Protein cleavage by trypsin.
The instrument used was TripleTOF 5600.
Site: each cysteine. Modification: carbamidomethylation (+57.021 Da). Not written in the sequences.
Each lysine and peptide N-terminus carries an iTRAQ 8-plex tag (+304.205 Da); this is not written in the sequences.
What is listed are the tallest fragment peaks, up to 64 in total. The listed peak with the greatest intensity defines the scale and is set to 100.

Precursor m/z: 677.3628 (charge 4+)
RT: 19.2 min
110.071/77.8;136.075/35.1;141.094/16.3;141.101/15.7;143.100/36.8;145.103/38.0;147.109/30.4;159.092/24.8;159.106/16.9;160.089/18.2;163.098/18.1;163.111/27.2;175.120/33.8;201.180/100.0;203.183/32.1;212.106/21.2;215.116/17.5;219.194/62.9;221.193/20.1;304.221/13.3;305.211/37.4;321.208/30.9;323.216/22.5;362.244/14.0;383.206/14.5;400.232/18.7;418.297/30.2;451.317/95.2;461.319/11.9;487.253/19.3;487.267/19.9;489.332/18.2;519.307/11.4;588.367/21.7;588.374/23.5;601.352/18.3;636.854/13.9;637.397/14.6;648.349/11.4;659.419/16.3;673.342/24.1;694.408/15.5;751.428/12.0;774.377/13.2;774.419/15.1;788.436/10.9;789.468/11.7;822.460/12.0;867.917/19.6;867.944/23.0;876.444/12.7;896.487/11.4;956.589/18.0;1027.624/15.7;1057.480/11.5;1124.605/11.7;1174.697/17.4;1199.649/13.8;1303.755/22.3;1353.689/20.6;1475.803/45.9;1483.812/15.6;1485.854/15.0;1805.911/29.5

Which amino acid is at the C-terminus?
Lysine (K)

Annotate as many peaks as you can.
110.071 -> imm. H, 418.297 -> b1, 451.317 -> y1, 489.332 -> b2, 588.374 -> y2, 659.419 -> y3, 867.944 -> b14^2, 956.589 -> b6, 1027.624 -> b7, 1174.697 -> b8, 1303.755 -> b9, 1475.803 -> b11, 1805.911 -> b15

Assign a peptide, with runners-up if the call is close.
LAVRPDAFEGDSGDALEAHK
Certainty: 0.99

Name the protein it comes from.
START domain-containing protein (Ahy_B01g055238, A0A445AVS1), residues 239 to 258 (other genes whose proteins hold it: 1).

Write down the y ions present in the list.
y1, y2 and y3.

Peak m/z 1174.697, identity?
What appears at m/z 1174.697 is b8, namely the first 8 residues (LAVRPDAF), charge 1+.